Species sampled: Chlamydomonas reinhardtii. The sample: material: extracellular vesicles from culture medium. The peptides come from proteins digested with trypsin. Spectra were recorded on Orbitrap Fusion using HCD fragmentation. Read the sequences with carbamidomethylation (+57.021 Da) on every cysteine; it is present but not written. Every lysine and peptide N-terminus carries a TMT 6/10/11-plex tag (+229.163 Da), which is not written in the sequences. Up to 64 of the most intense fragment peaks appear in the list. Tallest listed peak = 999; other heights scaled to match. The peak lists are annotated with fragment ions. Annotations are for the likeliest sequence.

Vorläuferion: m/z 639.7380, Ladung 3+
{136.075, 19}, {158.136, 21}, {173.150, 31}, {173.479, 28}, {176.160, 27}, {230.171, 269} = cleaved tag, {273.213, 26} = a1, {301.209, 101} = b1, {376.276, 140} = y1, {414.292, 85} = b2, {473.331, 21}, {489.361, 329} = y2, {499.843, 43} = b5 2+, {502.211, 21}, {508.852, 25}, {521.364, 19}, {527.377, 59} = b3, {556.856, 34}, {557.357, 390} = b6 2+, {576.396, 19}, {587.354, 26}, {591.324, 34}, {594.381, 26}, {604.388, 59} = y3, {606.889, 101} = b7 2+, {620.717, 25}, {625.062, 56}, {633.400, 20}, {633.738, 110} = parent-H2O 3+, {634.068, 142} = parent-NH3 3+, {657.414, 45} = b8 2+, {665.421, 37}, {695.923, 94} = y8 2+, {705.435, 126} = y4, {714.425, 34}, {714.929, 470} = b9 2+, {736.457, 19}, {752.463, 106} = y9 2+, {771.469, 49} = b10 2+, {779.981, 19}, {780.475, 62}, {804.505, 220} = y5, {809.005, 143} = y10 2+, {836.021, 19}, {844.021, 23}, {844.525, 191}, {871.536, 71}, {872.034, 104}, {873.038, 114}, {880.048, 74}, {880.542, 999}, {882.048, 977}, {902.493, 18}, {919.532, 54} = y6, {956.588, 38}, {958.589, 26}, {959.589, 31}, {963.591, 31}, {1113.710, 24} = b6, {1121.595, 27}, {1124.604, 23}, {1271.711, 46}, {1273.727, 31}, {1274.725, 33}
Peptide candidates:
  ALINKDVTDLK (prob. 99%)
Mods: only the fixed ones
Formula: C78[13C]12H156N17[15N]3O24
Calculated monoisotopic mass: 1916.1915 Da
Mass error: +0.4 ppm
Source protein: Pherophorin-C3 protein (CHLRE_06g278162v5, Q3HTK4)
Residues: 116-126
Precursor neutral mass: 1916.192 Da
Residues whose order the peaks leave open: N4-K5